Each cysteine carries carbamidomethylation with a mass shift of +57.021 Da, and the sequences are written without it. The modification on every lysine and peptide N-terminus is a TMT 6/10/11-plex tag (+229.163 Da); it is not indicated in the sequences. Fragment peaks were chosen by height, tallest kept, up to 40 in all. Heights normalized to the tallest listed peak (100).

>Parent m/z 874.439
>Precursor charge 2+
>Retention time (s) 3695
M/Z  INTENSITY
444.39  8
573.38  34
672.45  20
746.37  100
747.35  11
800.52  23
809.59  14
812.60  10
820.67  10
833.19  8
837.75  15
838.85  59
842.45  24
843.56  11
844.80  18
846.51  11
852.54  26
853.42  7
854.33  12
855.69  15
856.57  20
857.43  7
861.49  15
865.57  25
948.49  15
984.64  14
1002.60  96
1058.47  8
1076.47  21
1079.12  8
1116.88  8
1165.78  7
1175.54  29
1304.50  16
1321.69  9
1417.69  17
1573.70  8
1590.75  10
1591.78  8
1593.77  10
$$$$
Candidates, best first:
1. TLEVQSDYSSYAR, confident, 99%
Bonds covered: 9 of 12; Species: Homo sapiens; Neutral mass: 1746.863 Da; Stretches of unproven order: S9-A12
Annotated peaks:
746.37  y(6)
1002.60  b(7)
573.38  b(3)
1175.54  y(10)
865.57  parent-H2O^2+
800.52  b(5)
1076.47  y(9)
672.45  b(4)
1417.69  y(12)
1304.50  y(11)
861.49  y(7)
948.49  y(8)
984.64  b(7)-H2O
747.35  y(6) 13C
1321.69  b(10)-H2O
1573.70  b(12)
1058.47  y(9)-H2O
444.39  b(2)
1165.78  b(8)

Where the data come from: Organism of origin: Homo sapiens. Sample conditions: fraction: 17. Digestion: trypsin. Measured on Orbitrap Fusion Lumos (CID). Fragment m/z values are accurate only to about 0.5.